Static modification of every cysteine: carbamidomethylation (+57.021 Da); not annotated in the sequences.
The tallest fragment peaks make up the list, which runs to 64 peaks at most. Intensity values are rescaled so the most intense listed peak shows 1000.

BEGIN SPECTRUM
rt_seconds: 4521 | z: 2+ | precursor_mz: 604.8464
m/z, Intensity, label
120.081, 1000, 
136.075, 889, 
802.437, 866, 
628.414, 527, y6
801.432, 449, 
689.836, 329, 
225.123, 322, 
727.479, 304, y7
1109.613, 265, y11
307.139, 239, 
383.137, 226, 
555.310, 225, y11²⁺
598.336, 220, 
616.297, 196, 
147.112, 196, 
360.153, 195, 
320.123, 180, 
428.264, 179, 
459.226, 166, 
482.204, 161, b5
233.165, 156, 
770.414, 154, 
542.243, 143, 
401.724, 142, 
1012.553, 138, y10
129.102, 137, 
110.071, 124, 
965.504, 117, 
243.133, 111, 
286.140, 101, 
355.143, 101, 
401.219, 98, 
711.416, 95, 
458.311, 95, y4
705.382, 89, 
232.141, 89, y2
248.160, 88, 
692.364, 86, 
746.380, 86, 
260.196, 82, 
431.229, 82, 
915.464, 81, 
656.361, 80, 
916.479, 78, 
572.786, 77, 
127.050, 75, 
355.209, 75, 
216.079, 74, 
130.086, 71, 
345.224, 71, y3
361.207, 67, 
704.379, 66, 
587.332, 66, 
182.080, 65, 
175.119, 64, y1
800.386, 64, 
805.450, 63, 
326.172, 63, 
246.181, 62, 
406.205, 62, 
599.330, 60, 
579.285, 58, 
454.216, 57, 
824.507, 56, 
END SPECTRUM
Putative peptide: VPD[Dehydrated]GMVGLIIGR (probable)
Modifications: dehydration on D3
Elemental formula: C54H93N15O14S
Error: +2.9 ppm
Explained intensity: 18%
Species: Homo sapiens
Measured neutral mass: 1207.678 Da
Order not fixed by the main ion series: D3-M5, G7-L8

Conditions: The analysed material came from Homo sapiens. The sample: material: colon biopsy tissue; clinical group: severe ulcerative colitis; treatment: none (no infliximab history). Digestion was done with trypsin. For these measurements the instrument was Orbitrap Exploris 480 and fragmentation was done by HCD.